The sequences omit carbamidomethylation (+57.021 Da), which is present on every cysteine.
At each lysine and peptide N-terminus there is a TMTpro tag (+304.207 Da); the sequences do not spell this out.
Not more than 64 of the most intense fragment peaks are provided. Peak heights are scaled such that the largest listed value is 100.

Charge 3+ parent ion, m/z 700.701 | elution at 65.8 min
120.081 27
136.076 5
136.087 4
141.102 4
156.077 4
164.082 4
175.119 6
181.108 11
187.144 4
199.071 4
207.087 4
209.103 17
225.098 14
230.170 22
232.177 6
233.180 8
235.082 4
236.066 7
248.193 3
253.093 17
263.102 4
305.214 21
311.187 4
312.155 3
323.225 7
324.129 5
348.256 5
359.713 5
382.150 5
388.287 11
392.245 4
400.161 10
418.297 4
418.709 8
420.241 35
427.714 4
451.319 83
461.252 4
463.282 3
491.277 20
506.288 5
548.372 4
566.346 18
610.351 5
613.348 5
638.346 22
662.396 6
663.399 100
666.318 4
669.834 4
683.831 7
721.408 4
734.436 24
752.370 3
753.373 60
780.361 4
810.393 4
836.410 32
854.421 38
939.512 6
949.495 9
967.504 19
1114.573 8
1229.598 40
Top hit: DAFDTLFDHAPDK (prob. 0.99)
Molecular formula: C83[13C]14H144N18[15N]4O29; Cleavages seen: 12 of 12; Stretches of unproven order: none
Annotation:
120.081 27 imm. F
136.076 5 ?
136.087 4 ?
141.102 4 ?
156.077 4 ?
164.082 4 ?
175.119 6 ?
181.108 11 int HA-CO
187.144 4 ?
199.071 4 ?
207.087 4 ?
209.103 17 int HA
225.098 14 int DH-CO
230.170 22 ?
232.177 6 ?
233.180 8 ?
235.082 4 ?
236.066 7 ?
248.193 3 ?
253.093 17 int DH
263.102 4 int FD
305.214 21 cleaved tag
311.187 4 ?
312.155 3 ?
323.225 7 ?
324.129 5 int DHA
348.256 5 ?
359.713 5 ?
382.150 5 ?
388.287 11 ?
392.245 4 a1+
400.161 10 int FDH
418.297 4 ?
418.709 8 ?
420.241 35 b1+
427.714 4 ?
451.319 83 y1+
461.252 4 ?
463.282 3 a2+
491.277 20 b2+
506.288 5 ?
548.372 4 ?
566.346 18 y2+
610.351 5 a3+
613.348 5 ?
638.346 22 b3+
662.396 6 ?
663.399 100 y3+
666.318 4 ?
669.834 4 ?
683.831 7 b9++
721.408 4 ?
734.436 24 y4+
752.370 3 ?
753.373 60 b4+
780.361 4 ?
810.393 4 ?
836.410 32 b5-H2O+
854.421 38 b5+
939.512 6 a6+
949.495 9 b6-H2O+
967.504 19 b6+
1114.573 8 b7+
1229.598 40 b8+

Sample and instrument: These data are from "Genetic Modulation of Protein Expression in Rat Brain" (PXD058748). The sample material stems from Rattus norvegicus. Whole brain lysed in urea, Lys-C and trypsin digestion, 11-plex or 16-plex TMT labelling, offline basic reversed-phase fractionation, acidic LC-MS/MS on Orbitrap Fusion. Sample conditions: material: whole brain. Digestion: trypsin. Measured on Orbitrap Fusion (HCD).